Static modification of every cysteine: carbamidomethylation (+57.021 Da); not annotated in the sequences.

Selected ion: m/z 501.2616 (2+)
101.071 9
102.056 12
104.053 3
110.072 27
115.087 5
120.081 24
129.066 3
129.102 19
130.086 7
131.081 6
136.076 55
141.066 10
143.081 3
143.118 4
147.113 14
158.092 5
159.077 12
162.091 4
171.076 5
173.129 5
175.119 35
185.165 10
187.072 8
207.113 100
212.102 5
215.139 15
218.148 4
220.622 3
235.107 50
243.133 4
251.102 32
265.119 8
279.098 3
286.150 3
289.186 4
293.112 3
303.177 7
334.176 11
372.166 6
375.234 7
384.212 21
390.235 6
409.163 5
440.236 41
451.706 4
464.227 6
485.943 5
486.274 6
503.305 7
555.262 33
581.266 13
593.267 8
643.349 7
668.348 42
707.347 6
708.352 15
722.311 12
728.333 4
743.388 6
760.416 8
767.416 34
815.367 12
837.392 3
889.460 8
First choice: SFVIDHQR, 0.99
Mass error: -0.4 ppm; Intensity explained: 51%; Cleavages seen: 6 of 7; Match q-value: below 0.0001; Organism: Homo sapiens; Neutral mass: 1000.509 Da; Residues the ladder does not order: S1-F2
Ion assignments: y1 = 175.119, y2 = 303.177, y3 = 440.236, y4 = 555.262, y5 = 668.348, y6 = 767.416, y6²⁺ = 384.212, b2 = 235.107, b3 = 334.176, y1-NH3 = 158.092, y2-NH3 = 286.150, a2 = 207.113, immonium Q = 101.071, immonium H = 110.072, immonium F = 120.081
Further peaks fit a co-eluting peptide: IEQELTAAK [z=2] - y1 = 147.113, y2 = 218.148, b2 = 243.133, y3 = 289.186, y4 = 390.235, y7 = 760.416, y8 = 889.460

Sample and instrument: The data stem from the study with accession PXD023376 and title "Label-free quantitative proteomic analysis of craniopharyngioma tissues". Origin (species): Homo sapiens. The sample: material: tumor tissue; clinical group: adamantinomatous craniopharyngioma. Digested with trypsin. Fragment spectra were generated by HCD and measured on Q Exactive Plus.